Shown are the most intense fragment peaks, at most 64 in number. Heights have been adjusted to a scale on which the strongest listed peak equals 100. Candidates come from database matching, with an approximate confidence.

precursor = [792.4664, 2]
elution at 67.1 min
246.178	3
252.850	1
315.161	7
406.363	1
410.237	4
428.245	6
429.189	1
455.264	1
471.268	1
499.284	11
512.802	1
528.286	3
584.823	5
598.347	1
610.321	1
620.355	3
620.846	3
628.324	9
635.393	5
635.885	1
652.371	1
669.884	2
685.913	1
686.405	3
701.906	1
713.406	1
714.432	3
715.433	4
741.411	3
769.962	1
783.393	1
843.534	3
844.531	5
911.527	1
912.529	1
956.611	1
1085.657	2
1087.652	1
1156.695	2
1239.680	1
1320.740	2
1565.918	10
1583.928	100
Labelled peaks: 1583.928: p, 499.284: b5, 628.324: b6, 315.161: b3, 428.245: b4, 584.823: b11 2+, 635.393: y12 2+, 410.237: b4-H2O, 715.433: y7, 528.286: b10 2+, 620.355: b12 2+, 246.178: y2, 714.432: y14 2+, 741.411: b7, 843.534: y8, 1320.740: b13-H2O, 669.884: b13 2+, 1156.695: y11, 1085.657: y10, 956.611: y9, 610.321: b6-H2O, 1239.680: b12, 685.913: y13 2+
Best hit: (cam)-VGTLAELKDALAVVK
Reliability: probable
Next best: none found
Modified residues: carbamidomethylation on the N-terminus; Share of listed intensity explained: 82%; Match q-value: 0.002; Residues the ladder does not order: D9-A10, V14-K15

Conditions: The sample was digested using trypsin.